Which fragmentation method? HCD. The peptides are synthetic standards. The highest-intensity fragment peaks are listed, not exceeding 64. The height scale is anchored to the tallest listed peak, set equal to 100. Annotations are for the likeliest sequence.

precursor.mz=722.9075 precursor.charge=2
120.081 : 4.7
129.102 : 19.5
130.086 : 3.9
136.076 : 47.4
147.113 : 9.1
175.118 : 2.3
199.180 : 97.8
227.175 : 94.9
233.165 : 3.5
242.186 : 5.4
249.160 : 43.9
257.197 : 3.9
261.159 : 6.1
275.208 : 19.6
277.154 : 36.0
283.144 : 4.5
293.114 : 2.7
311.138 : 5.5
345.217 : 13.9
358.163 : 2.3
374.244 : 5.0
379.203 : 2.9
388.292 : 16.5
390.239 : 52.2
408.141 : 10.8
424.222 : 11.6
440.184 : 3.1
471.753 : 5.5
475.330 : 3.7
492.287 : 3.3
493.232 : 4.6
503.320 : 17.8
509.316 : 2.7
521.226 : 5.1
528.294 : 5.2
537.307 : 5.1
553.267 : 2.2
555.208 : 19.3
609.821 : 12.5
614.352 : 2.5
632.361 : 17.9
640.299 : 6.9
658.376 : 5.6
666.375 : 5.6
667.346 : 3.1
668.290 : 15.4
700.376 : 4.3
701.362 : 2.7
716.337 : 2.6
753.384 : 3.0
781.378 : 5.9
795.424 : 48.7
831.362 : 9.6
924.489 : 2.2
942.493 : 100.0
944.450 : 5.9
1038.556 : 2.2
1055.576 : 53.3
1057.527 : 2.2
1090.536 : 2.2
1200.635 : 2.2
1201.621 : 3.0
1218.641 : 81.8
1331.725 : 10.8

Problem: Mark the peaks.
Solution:
b7+ 942.49
a2+ 199.18
b2+ 227.18
y9+ 1218.64
y8+ 1055.58
b3+ 390.24
y6+ 795.42
immonium Y 136.08
LY-CO internal 249.16
LY internal 277.15
y2+ 275.21
y1-H2O+ 129.10
FYED internal 555.21
y5+ 632.36
b4+ 503.32
y3+ 388.29
y9++ 609.82
YLF internal 424.22
y10+ 1331.73
YED internal 408.14
y1+ 147.11
LF internal 261.16
y7++ 471.75
FY internal 311.14
IK internal 242.19
y8++ 528.29
LYLF internal 537.31
YEDI internal 521.23
immonium F 120.08
FY-CO internal 283.14
y2-H2O+ 257.20
y1-NH3+ 130.09
a4+ 475.33
LF-CO internal 233.17
FYE internal 440.18
y9-NH3+ 1201.62
YE internal 293.11
y5-H2O+ 614.35
EDI internal 358.16
y9-H2O+ 1200.64
b8+ 1057.53
y8-NH3+ 1038.56
LFYE internal 553.27
b7-H2O+ 924.49

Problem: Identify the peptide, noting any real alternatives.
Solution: ILYLFYEDIKK
Confidence in the match: almost certain
Other candidates: none

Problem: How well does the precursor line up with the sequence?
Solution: With a calculated m/z of 722.9080, the error comes to -0.6 ppm.